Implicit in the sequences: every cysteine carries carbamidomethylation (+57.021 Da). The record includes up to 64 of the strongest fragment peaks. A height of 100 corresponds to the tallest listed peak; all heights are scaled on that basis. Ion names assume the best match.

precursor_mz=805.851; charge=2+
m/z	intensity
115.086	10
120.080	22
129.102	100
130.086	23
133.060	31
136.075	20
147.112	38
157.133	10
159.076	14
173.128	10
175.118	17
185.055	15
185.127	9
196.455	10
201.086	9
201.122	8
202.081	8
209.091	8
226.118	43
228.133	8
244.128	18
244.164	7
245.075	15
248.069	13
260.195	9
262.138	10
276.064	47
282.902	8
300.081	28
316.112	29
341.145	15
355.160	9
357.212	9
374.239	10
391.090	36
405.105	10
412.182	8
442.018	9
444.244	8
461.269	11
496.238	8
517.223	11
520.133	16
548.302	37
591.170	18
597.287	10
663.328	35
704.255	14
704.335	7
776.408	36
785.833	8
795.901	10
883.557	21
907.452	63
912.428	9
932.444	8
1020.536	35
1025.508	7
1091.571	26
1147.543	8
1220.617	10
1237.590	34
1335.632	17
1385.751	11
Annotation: y1+ +K (147.112) | y2+ +I (260.195) | y3+ +N (374.239) | y4+ +S (461.269) | y5+ +S (548.302) | y6+ +D (663.328) | y7+ +I (776.408) | y8+ +M (907.452) | y9+ +L (1020.536) | y10+ +A (1091.571) | y11+ +E (1220.617) | y12+ +D (1335.632) | b2+ +DC (276.064) | b3+ +D (391.090) | b4+ +E (520.133) | b5+ +A (591.170) | b6+ +L (704.255) | y1-H2O+ (129.102) | y1-NH3+ (130.086) | y3-NH3+ (357.212) | y4-NH3+ (444.244) | a2+ (248.069) | internal AL-CO (157.133) | internal AL (185.127) | internal EA (201.086) | internal SN (202.081) | internal NI (228.133) | internal DE (245.075) | internal DEA (316.112) | internal CDE (405.105)
Peptide: DCDEALMIDSSNIK [0.90]
PTMs: only the fixed ones
Intensity explained: 60%
Backbone bonds with an ion: 12 of 13
Observed mass: 1609.687 Da

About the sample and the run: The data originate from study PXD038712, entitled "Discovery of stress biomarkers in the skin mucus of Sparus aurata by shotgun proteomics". Source organism: Sparus aurata. Conditions of this sample: material: skin mucus; treatment: repeated net-handling. Proteins were digested with trypsin. What were the spectra measured on? Q Exactive.